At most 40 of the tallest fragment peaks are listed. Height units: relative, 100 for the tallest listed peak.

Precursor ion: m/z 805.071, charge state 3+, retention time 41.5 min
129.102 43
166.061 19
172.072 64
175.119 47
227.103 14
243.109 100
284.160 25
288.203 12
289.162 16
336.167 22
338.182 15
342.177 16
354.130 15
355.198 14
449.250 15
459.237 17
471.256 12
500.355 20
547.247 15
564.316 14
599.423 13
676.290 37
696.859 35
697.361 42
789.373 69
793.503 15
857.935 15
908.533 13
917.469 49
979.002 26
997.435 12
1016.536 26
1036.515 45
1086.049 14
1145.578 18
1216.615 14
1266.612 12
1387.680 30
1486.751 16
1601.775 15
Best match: [Carbamyl]-GAAVDGGKLDVGNAEVKLEEENR
Match confidence: 0.99
Alternative assignments: none
Modifications: carbamylation on the N-terminus; Theoretical neutral mass: 2412.1881 Da; Species: Homo sapiens; Neutral mass: 2412.191 Da
Ions assigned:
129.102 43 unknown
166.061 19 unknown
172.072 64 b2
175.119 47 y1
227.103 14 unknown
243.109 100 b3
284.160 25 unknown
288.203 12 unknown
289.162 16 y2
336.167 22 unknown
338.182 15 unknown
342.177 16 b4
354.130 15 unknown
355.198 14 unknown
449.250 15 unknown
459.237 17 y7^2
471.256 12 unknown
500.355 20 unknown
547.247 15 y4
564.316 14 unknown
599.423 13 unknown
676.290 37 y5
696.859 35 unknown
697.361 42 unknown
789.373 69 y6
793.503 15 unknown
857.935 15 y15^2
908.533 13 unknown
917.469 49 y7
979.002 26 y18^2
997.435 12 unknown
1016.536 26 y8
1036.515 45 y19^2
1086.049 14 y20^2
1145.578 18 y9
1216.615 14 y10
1266.612 12 unknown
1387.680 30 y12
1486.751 16 y13
1601.775 15 y14

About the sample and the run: Derived from Homo sapiens. The sample: clinical group: histologically normal; time: adult; material: natural killer cells; extract: basic reversed-phase peptide fractionation; method: basic reversed-phase fractionation, LTQ Orbitrap Elite; fraction: 17. The digest was prepared with trypsin. Fragmentation: HCD.